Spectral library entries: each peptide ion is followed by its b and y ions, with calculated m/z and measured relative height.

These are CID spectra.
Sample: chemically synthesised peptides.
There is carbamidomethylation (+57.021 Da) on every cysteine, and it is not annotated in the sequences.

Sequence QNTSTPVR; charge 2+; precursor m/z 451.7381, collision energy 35
175.119 : 123 [y1], 243.109 : 76 [b2], 274.187 : 23 [y2], 280.164 : 23 [y5^2], 330.687 : 18 [y6^2], 344.156 : 246 [b3], 371.240 : 1000 [y3], 431.188 : 319 [b4]
472.288 : 296 [y4], 532.236 : 57 [b5], 559.320 : 236 [y5], 629.289 : 47 [b6], 660.367 : 234 [y6], 728.357 : 38 [b7], 774.410 : 50 [y7]

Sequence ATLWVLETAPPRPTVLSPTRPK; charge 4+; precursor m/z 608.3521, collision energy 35
173.092 : 9 [b2], 200.127 : 2 [y5^3], 229.138 : 1 [y6^3], 244.166 : 9 [y2], 251.161 : 2 [y4^2], 286.176 : 68 [b3], 299.855 : 191 [y8^3], 333.538 : 2 [y9^3]
343.203 : 41 [y6^2], 399.745 : 77 [y7^2], 400.267 : 30 [y3], 449.279 : 16 [y8^2], 450.273 : 13 [y12^3], 472.255 : 211 [b4], 501.314 : 23 [y4], 539.986 : 4 [y15^3]
548.330 : 28 [y10^2], 571.324 : 221 [b5], 598.367 : 161 [y5], 620.695 : 13 [y17^3], 626.380 : 12 [y11^2], 653.718 : 5 [y18^3], 668.375 : 12 [b12^2], 674.907 : 34 [y12^2]
684.408 : 101 [b6], 685.399 : 147 [y6], 715.744 : 17 [y19^3], 723.433 : 1000 [y13^2], 729.748 : 7 [b20^3], 767.425 : 10 [b14^2], 798.483 : 34 [y7], 809.475 : 281 [y15^2]
813.451 : 82 [b7], 816.959 : 22 [b15^2], 873.997 : 163 [y16^2], 897.552 : 25 [y8], 914.498 : 55 [b8], 917.017 : 12 [b17^2], 930.539 : 128 [y17^2], 980.073 : 22 [y18^2]
985.535 : 182 [b9], 998.599 : 2 [y9], 1073.113 : 1 [y19^2], 1082.588 : 2 [b10], 1094.118 : 1 [b20^2], 1095.652 : 4 [y10], 1129.655 : 1 [y20^2], 1179.641 : 1 [b11]
1251.753 : 1 [y11], 1335.742 : 1 [b12], 1348.806 : 1 [y12], 1445.859 : 1 [y13], 1533.842 : 1 [b14]

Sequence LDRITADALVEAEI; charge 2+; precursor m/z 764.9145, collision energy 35
229.118 : 49 [b2], 261.145 : 34 [y2], 332.182 : 34 [y3], 385.219 : 26 [b3], 393.211 : 17 [b7^2], 461.224 : 116 [y4], 485.272 : 24 [b9^2], 498.303 : 45 [b4]
534.806 : 57 [b10^2], 560.293 : 103 [y5], 599.327 : 172 [b11^2], 599.351 : 172 [b5], 634.846 : 349 [b12^2], 670.388 : 109 [b6], 673.377 : 99 [y6], 699.367 : 1000 [b13^2]
708.372 : 221 [y13^2], 744.414 : 114 [y7], 785.415 : 72 [b7], 856.452 : 127 [b8], 859.441 : 33 [y8], 930.478 : 38 [y9], 969.536 : 293 [b9], 1031.526 : 48 [y10]
1068.605 : 603 [b10], 1144.610 : 16 [y11], 1197.647 : 223 [b11], 1268.684 : 211 [b12], 1300.711 : 54 [y12], 1397.727 : 16 [b13], 1415.738 : 5 [y13]